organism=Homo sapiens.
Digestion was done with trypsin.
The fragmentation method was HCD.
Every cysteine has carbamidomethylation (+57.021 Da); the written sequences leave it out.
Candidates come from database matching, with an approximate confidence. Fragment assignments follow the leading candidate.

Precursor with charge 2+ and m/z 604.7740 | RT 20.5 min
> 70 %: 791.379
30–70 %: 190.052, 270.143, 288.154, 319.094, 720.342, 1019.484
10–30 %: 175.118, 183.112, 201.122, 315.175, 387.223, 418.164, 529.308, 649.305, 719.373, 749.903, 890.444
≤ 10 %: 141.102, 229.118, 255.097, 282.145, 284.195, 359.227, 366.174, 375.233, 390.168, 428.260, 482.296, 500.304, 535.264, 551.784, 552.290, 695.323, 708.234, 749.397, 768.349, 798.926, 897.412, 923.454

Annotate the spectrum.
175.12 is y1, 183.11 is SL-H2O internal, 190.05 is b1, 201.12 is SL internal, 229.12 is EV internal, 255.10 is b2-CH4SO, 319.09 is b2, 375.23 is y3, 390.17 is a3, 418.16 is b3, 535.26 is y4, 649.31 is y5, 720.34 is y6, 791.38 is y7, 890.44 is y8, 1019.48 is y9

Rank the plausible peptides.
(ac)-M(ox)EVAANCSLR
Assignment confidence: high, 99%

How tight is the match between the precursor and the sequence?
Theory gives m/z 604.7735; the error is then +0.7 ppm.

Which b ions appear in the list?
b1, b2 and b3.